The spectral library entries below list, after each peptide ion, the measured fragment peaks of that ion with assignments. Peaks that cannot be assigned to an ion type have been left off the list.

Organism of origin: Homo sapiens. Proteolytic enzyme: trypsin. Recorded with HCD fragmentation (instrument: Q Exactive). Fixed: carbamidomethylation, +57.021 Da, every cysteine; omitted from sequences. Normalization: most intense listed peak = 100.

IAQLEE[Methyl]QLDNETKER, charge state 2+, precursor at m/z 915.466
101.071 80 "Q immonium", 157.134 26 "a_2", 175.119 31 "y_1", 185.129 27 "b_2", 200.103 26 "int. AQ",
214.155 17 "int. QL-28", 242.149 8 "int. QL", 243.134 9 "int. LE", 304.162 9 "y_2", 313.187 100 "b_3",
371.192 8 "int. QLE", 426.272 6 "b_4", 432.259 6 "y_3", 442.229 7 "int. AQLE", 533.304 16 "y_4",
638.306 7 "y_10^2+", 702.830 6 "y_11^2+", 759.368 21 "y_12^2+", 776.387 47 "y_6", 814.398 19 "y_13-18^2+",
823.402 17 "y_13^2+", 858.914 17 "y_14^2+", 891.416 44 "y_7", 1004.501 38 "y_8", 1115.521 15 "y_9-17",
1132.566 34 "y_9", 1275.613 58 "y_10", 1404.665 44 "y_11", 1517.762 28 "y_12"
Confidence: high